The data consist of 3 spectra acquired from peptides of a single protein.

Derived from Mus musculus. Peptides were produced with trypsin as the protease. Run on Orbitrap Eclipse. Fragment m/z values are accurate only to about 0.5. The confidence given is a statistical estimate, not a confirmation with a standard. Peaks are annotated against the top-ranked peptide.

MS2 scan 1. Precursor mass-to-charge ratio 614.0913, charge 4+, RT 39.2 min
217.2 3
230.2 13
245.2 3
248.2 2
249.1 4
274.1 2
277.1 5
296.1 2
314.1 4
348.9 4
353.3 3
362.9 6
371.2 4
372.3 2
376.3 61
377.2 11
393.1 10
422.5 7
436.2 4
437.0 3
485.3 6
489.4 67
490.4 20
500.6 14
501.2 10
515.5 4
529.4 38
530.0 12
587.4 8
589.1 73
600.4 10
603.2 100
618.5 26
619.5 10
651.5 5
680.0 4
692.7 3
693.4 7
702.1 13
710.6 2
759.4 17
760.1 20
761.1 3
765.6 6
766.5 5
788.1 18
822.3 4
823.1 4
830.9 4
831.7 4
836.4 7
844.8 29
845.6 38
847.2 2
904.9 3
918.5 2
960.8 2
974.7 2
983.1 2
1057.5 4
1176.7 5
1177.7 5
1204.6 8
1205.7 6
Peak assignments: y1 +K[+229.1629] at 376.3, y2 +L at 489.4, y2^2+ at 245.2, y3 +E at 618.5, y4 +F at 765.6, b1 +[+229.1629]-K[+229.1629] at 587.4, b2^2+ +H at 362.9, b3^2+ +F at 436.2, b5 +EG at 1057.5, b5^2+ at 529.4, b6 +F at 1204.6, b6^2+ at 603.2, b7^2+ +P at 651.5, b8^2+ +T at 702.1, b9^2+ +D at 759.4, b10^2+ +G at 788.1, b11^2+ +N at 844.8, y3-H2O at 600.4, a6 at 1176.7, b4^2+ or b9-H2O^3+ at 500.6, y1 isotope at 377.2, y2 isotope at 490.4, y3 isotope at 619.5, b6 isotope at 1205.7
Sequence: [+229.1629]-K[+229.1629]HFEGFPTDGNFELK[+229.1629] [firm]

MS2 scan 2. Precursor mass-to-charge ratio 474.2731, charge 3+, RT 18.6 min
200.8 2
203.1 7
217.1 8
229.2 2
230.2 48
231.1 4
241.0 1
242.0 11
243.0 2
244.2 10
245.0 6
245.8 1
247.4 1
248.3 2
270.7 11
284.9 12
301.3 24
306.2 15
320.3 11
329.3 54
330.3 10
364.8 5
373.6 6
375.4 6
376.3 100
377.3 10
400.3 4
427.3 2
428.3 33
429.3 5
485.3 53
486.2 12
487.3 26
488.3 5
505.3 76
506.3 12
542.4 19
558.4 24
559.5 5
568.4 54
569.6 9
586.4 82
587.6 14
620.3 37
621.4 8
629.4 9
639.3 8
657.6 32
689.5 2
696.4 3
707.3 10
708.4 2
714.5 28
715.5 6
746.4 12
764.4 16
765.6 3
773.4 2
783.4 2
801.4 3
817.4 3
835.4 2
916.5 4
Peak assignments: y1 +K[+229.1629] at 376.3, y2 +E at 505.3, y3 +D at 620.3, y4 +S at 707.3, y5 +G at 764.4, b2 +[+229.1629]-VV at 428.3, b3 +G at 485.3, b4 +T at 586.4, b6 +AG at 714.5, b7 +S at 801.4, b8 +D at 916.5, y2-H2O at 487.3, y4-H2O at 689.5, y5-H2O at 746.4, y6-H2O at 817.4, b4-H2O at 568.4, b5-H2O^2+ at 320.3, b6-H2O at 696.4, a1 at 301.3, a2 at 400.3, a4 at 558.4, b1 or b5^2+ at 329.3, y1 isotope at 377.3, b2 isotope at 429.3, b3 isotope at 486.2, y2 isotope at 506.3, b4-H2O isotope at 569.6, b4 isotope at 587.6, y3 isotope at 621.4, y4 isotope at 708.4, b6 isotope at 715.5, y5 isotope at 765.6
Sequence: [+229.1629]-VVGTAGSDEK[+229.1629] [firm]

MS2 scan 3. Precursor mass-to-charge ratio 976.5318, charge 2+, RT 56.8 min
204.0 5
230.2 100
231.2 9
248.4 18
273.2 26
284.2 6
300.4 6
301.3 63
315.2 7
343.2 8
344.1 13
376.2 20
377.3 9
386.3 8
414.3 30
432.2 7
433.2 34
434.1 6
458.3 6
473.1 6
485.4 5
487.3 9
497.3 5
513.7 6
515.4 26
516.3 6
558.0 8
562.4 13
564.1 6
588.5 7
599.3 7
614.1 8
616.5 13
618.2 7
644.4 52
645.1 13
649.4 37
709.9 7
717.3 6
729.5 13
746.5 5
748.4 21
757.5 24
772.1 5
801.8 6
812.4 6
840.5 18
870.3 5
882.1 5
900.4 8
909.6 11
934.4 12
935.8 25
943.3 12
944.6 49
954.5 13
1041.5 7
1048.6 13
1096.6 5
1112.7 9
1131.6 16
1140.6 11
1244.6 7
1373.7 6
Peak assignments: y1 +K[+229.1629] at 376.2, y2 +G at 433.2, y3 +E at 562.4, y4 +S at 649.4, y5 +V at 748.4, y6 +W at 934.4, y7 +N at 1048.6, b1 +[+229.1629]-A at 301.3, b2 +L at 414.3, b3 +T at 515.4, b4 +E at 644.4, b5 +L at 757.5, b3-H2O at 497.3, b10-NH3 at 1373.7, a1 at 273.2, a2 at 386.3, a3 at 487.3, a4 at 616.5, a5 at 729.5, y2 isotope at 434.1, b3 isotope at 516.3
Sequence: [+229.1629]-ALTELM[+15.9949]NWVSEGK[+229.1629] [firm]

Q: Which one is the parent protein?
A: Prostaglandin reductase 1 (Ptgr1, Q91YR9).

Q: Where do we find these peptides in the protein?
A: KHFEGFPTDGNFELK (11-25), VVGTAGSDEK (169-178), ALTELMNWVSEGK (283-295).

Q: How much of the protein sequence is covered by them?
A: The peptides include 38 of the 329 residues of the protein (12%).